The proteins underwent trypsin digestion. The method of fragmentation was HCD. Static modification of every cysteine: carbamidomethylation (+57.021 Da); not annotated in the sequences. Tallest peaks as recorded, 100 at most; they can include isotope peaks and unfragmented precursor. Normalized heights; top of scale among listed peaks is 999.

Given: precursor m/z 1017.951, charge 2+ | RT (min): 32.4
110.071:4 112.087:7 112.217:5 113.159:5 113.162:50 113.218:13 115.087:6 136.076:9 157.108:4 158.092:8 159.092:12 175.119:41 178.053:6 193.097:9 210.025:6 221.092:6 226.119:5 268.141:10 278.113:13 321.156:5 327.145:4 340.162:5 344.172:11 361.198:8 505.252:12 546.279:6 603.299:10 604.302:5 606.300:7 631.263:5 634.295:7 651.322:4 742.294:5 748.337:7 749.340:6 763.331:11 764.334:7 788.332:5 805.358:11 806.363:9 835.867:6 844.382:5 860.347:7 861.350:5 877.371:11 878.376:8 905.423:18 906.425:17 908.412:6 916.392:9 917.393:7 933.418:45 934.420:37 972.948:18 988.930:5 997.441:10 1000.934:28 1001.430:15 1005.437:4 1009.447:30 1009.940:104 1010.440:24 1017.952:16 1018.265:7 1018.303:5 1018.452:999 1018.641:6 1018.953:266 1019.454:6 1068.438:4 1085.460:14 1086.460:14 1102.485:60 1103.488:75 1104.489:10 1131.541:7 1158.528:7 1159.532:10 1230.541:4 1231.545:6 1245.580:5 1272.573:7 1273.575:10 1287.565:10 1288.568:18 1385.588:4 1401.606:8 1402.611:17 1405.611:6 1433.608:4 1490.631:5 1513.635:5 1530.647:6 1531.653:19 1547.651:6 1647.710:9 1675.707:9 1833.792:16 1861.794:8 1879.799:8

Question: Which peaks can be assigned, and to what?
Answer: y1 175.119 | y2 361.198 | y4 546.279 | y5 603.299 | y6 763.331 | y7 877.371 | y8 1005.437 | y9 1102.485 | y10 1230.541 | y11 1287.565 | y12 1401.606 | y13 1530.647 | b2 221.092 | b3 278.113 | b5 505.252 | b6 634.295 | b7 748.337 | b8 805.358 | b9 933.418 | b11 1158.528 | b12 1272.573 | y1-H2O 157.108 | y1-NH3 158.092 | y2-NH3 344.172 | y7-NH3 860.347 | y9-NH3 1085.460 | y13-NH3 1513.635 | b8-NH3 788.332 | b9-NH3 916.392 | a2 193.097 | a6 606.300 | a9 905.423 | parent-NH3^2 1009.447 | parent^2 1017.952 | internal PQN 340.162 | imm. R-NH3 112.087 | imm. Y 136.076 | imm. W 159.092 | y5 isotope 604.302 | b7 isotope 749.340 | y6 isotope 764.334 | b8 isotope 806.363 | y7-NH3 isotope 861.350 | y7 isotope 878.376 | a9 isotope 906.425 | b9-NH3 isotope 917.393 | b9 isotope 934.420 | y9-NH3 isotope 1086.460 | y9 isotope 1103.488 | y9 2nd isotope 1104.489 | b11 isotope 1159.532 | y10 isotope 1231.545 | b12 isotope 1273.575

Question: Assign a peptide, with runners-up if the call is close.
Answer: GYGARENGQPQNCGGQWR
Certainty: 99%
Could also be: nothing close